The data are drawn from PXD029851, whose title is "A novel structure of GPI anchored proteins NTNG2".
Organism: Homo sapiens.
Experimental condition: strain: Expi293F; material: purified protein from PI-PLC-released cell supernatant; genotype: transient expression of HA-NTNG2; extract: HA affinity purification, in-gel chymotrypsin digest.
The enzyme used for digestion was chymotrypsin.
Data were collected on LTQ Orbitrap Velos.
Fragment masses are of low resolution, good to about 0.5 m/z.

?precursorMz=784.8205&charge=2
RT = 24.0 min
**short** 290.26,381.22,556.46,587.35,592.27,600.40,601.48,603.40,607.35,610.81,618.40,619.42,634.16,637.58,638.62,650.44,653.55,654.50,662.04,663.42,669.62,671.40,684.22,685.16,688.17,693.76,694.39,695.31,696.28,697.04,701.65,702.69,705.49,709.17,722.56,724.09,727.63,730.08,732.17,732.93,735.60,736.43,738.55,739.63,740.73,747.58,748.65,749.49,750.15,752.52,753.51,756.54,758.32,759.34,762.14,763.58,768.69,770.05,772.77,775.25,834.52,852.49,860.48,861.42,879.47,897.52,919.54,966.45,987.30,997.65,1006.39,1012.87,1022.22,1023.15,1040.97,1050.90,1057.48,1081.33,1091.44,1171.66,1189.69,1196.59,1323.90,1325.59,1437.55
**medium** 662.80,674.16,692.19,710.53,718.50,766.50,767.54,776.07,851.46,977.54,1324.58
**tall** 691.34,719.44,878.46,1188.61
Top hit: GC(+57.02)YPNVC(+57.02)DDDQLL
Probability correct: 0.99
Modifications: carbamidomethylation on C2 and carbamidomethylation on C7
Molecular formula: C64H97N17O25S2
Monoisotopic mass: 1567.6283 Da
Cleavages seen: 9 of 12
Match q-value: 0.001
Source protein: Netrin-G2 (NTNG2, Q96CW9)
Species: Homo sapiens
Observed mass: 1567.626 Da
Stretches of unproven order: G1-Y3, P4-N5
Peak labels:
m/z 381.22: b3
m/z 592.27: b5
m/z 603.40: y5
m/z 663.42: a6
m/z 691.34: b6
m/z 692.19: b6 iso1
m/z 718.50: y6
m/z 776.07: prec-H2O 2+
m/z 851.46: b7
m/z 852.49: b7 iso1
m/z 860.48: y7-H2O
m/z 878.46: y7
m/z 879.47: y7 iso1
m/z 966.45: b8
m/z 977.54: y8
m/z 1081.33: b9
m/z 1171.66: y10-NH3
m/z 1188.61: y10
m/z 1189.69: y10 iso1
m/z 1196.59: b10
m/z 1324.58: b11
m/z 1325.59: b11 iso1
m/z 1437.55: b12